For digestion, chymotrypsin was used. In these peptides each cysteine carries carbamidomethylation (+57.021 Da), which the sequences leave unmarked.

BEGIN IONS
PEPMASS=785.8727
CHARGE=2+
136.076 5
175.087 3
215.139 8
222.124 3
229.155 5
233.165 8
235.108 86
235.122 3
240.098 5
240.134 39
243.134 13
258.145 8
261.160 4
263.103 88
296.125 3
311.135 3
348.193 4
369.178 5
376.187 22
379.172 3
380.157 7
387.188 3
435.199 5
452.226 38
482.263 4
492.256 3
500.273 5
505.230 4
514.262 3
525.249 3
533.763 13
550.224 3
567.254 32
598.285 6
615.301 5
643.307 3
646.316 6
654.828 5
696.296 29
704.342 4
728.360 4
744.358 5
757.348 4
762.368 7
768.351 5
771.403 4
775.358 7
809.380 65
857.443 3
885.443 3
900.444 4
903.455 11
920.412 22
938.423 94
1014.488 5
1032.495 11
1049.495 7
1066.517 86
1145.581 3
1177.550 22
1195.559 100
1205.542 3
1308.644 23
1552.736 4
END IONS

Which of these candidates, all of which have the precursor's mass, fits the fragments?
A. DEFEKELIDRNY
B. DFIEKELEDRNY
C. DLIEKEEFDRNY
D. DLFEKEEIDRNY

Result: B, DFIEKELEDRNY.

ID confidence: 99%
Assignments:
136.076	immonium Y
215.139	internal IE-CO
233.165	internal FI-CO
235.108	a2
240.134	internal EK-H2O
243.134	internal IE
258.145	internal EK
261.160	internal FI
263.103	b2
296.125	y2
348.193	a3
369.178	internal EKE-H2O
376.187	b3
387.188	internal EKE
435.199	y3-NH3
452.226	y3
500.273	internal IEKE
505.230	b4
514.262	internal LEDR
525.249	y8-NH3++
533.763	y8++
550.224	y4-NH3
567.254	y4
598.285	y9++
646.316	y10-NH3++
654.828	y10++
696.296	y5
728.360	y11++
744.358	b6-H2O
762.368	b6
809.380	y6
857.443	b7-H2O
920.412	y7-H2O
938.423	y7
1049.495	y8-NH3
1066.517	y8
1177.550	y9-H2O
1195.559	y9
1308.644	y10